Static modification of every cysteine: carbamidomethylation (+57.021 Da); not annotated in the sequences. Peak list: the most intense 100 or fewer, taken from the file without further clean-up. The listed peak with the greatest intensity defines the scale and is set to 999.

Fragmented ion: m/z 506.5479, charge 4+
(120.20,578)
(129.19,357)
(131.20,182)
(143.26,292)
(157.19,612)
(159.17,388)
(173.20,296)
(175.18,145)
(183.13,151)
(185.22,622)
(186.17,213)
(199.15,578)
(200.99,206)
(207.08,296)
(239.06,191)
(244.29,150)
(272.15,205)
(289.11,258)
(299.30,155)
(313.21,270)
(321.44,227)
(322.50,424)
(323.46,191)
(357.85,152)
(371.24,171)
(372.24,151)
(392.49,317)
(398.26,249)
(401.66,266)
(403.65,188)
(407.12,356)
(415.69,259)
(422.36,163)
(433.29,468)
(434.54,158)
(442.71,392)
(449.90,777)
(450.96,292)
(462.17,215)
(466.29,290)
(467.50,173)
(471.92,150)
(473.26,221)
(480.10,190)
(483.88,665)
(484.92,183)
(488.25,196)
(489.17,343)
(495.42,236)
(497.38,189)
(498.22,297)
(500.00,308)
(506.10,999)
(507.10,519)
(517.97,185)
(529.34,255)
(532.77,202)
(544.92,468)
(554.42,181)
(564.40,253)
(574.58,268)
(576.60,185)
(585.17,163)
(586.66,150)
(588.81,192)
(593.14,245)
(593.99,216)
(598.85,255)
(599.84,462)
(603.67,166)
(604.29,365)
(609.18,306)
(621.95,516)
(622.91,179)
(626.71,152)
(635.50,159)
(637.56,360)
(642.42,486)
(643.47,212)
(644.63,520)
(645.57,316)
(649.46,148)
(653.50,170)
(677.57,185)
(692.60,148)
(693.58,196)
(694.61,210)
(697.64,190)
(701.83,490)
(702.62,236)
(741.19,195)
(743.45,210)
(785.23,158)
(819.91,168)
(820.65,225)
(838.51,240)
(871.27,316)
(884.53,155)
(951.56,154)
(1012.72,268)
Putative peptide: ALVTSLRPEAEIVPFRPK
Chance of being right: 98%
PTMs: none
Chemical formula: C93H155N25O25
Mass error: -0.1 ppm
Share of listed intensity explained: 12%
Backbone bonds with an ion: 7 of 17
Precursor neutral mass: 2022.162 Da
What each peak is:
120.20  immonium F
157.19  a2
185.22  b2
244.29  y2
371.24  b7++
644.63  y5
743.45  y6
819.91  y14++
838.51  b8

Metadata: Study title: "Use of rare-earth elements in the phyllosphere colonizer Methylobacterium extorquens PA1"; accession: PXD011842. Source organism: Methylorubrum extorquens PA1. Recorded for this sample: strain: PA1; material: bacterial cells; setting: in planta (Arabidopsis thaliana phyllosphere). Enzyme: trypsin. These are HCD spectra acquired on Orbitrap Fusion. Fragment masses are of low resolution, good to about 0.5 m/z.